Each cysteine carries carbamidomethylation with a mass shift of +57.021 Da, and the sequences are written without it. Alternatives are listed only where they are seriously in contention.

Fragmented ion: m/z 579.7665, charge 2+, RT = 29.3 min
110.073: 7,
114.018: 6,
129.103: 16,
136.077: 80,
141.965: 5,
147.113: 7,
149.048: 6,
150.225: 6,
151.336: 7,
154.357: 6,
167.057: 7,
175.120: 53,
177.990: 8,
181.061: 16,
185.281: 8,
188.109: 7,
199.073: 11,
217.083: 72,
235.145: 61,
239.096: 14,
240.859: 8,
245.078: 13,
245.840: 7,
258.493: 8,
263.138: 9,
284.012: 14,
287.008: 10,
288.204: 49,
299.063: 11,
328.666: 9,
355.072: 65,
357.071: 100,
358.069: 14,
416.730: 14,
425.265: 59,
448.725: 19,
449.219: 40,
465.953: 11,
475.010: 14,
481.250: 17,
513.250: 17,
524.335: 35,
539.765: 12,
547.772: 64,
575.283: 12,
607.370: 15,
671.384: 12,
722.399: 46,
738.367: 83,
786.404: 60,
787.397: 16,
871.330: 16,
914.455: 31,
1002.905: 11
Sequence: DEQDM[+15.9949]VHIR, 99%
Mods: oxidation on M5; Formula: C46H75N15O18S; Calculated mass: 1157.5135 Da; Precursor error: +4.2 ppm; Share of listed intensity explained: 45%; Bond coverage: 6 of 8; Organism: Homo sapiens; Residues the ladder does not order: D1-E2, D4-M5
Assigned peaks:
110.073 → Imm-H
175.120 → y1
217.083 → a2
245.078 → b2
288.204 → y2
425.265 → y3
448.725 → y7-H2O++
449.219 → y7-NH3++
513.250 → y8-H2O++
524.335 → y4
547.772 → precursor-CH4SO++
607.370 → y5-CH4SO
722.399 → y6-CH4SO
786.404 → y6
871.330 → b7
914.455 → y7

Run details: The sample was sourced from Homo sapiens. The protein sample was treated with trypsin for digestion. MS/MS fragmentation: HCD.